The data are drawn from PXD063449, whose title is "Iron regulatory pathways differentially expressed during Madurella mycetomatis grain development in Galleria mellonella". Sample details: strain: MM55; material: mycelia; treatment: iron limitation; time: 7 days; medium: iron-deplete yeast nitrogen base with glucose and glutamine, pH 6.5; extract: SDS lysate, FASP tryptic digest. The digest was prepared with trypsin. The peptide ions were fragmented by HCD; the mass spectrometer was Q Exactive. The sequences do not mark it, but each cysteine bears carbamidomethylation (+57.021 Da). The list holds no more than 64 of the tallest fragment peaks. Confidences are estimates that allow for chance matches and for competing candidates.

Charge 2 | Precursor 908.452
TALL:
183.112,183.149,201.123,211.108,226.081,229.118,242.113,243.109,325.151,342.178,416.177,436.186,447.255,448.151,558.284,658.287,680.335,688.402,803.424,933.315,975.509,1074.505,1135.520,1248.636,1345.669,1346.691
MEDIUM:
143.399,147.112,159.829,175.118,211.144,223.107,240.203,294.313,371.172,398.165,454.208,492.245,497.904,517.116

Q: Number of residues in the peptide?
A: Its length is 16 residues.

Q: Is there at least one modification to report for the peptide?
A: No.

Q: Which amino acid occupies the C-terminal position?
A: K, that is, lysine.

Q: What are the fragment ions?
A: y1 = 147.11; y4 = 447.26; y6 = 688.40; y7 = 803.42; y9 = 975.51; y10 = 1135.52; y11 = 1248.64; y12 = 1345.67; b2 = 229.12; y5-NH3 = 558.28; b2-H2O = 211.11; b3-H2O = 325.15; a2 = 201.12; internal-PL-CO = 183.15; internal-PL = 211.14; internal-NQ = 243.11; internal-VNQ = 342.18; internal-PLC = 371.17; internal-CTAD = 448.15; internal-PLCTAD = 658.29

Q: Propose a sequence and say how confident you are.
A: {"EVNQPLCTADLQSNVK": "99%"}